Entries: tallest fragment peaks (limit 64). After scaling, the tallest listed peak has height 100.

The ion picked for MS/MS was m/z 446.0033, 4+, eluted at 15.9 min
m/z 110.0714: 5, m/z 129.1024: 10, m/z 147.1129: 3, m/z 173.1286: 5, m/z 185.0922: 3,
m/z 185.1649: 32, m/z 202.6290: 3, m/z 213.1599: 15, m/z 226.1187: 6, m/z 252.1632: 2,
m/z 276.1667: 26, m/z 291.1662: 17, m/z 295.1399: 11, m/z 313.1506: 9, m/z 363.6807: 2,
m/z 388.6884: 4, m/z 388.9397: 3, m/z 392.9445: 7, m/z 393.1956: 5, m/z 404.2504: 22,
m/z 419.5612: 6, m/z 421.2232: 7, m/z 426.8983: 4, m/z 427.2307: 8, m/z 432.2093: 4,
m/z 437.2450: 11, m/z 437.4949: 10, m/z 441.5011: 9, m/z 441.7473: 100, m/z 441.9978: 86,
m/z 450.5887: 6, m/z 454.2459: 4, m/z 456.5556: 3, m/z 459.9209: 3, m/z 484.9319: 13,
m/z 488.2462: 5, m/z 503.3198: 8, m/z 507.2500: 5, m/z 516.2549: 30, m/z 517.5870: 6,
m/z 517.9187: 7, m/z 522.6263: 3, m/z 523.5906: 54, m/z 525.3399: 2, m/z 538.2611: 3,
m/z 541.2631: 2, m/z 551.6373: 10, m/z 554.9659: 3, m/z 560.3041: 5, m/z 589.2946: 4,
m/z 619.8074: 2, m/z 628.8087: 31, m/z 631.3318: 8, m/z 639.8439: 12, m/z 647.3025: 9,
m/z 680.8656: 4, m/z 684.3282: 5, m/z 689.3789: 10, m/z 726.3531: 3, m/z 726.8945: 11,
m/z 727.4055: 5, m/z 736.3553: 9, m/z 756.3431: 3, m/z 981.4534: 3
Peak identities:
imm H: 110.0714
y1-H2O: 129.1024
y1: 147.1129
y4^2+: 202.6290
y5^2+: 252.1632
y3: 291.1662
y4: 404.2504
y12^3+: 419.5612
b12^3+: 426.8983
precursor-H2O^4+: 441.5011
precursor-NH3^4+: 441.7473
precursor-NH3^4+ 13C: 441.9978
b13^3+: 459.9209
y14^3+: 484.9319
y5: 503.3198
y15^3+: 522.6263
b5: 525.3399
y16^3+: 551.6373
y11^2+: 560.3041
b12-NH3^2+: 631.3318
b12^2+: 639.8439
b13-NH3^2+: 680.8656
y7: 689.3789
y14^2+: 726.8945
Top candidate: KSLPVHNKTSGEVLGSK, probability 99%
Modified residues: none | Formula: C77H133N23O25 | Bonds covered: 10 of 16 | Observed mass: 1779.984 Da | Residues the ladder does not order: P4-V5, N7-S10, G11-E12, G15-S16

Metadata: Sample conditions: run type: standard. The experiment used HCD for fragmentation. No biological sample was used; the peptides were synthesised.